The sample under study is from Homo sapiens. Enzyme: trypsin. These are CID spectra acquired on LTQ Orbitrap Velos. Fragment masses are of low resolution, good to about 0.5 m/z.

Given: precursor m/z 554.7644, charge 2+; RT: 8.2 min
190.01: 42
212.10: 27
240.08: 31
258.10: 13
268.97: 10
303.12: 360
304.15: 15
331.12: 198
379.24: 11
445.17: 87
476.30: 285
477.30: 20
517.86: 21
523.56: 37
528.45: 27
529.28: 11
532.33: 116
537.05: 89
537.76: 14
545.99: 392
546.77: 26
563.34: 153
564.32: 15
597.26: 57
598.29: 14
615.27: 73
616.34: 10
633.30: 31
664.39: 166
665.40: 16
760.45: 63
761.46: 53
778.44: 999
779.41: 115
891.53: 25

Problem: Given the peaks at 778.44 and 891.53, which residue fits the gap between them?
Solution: Gap 113.09: leucine or isoleucine (L/I), residue mass 113.08.

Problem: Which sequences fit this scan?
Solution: [Carbamidomethyl]-C[Carbamidomethyl]INTSPGFR
Confidence in the match: 0.90

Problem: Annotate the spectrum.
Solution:
379.24	y3
476.30	y4
563.34	y5
664.39	y6
778.44	y7
891.53	y8
331.12	b2
445.17	b3
633.30	b5
760.45	y7-H2O
615.27	b5-H2O
190.01	a1
303.12	a2
545.99	p-H2O(2+)
477.30	y4 isotope
564.32	y5 isotope
665.40	y6 isotope
779.41	y7 isotope

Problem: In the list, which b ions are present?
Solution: b2, b3 and b5.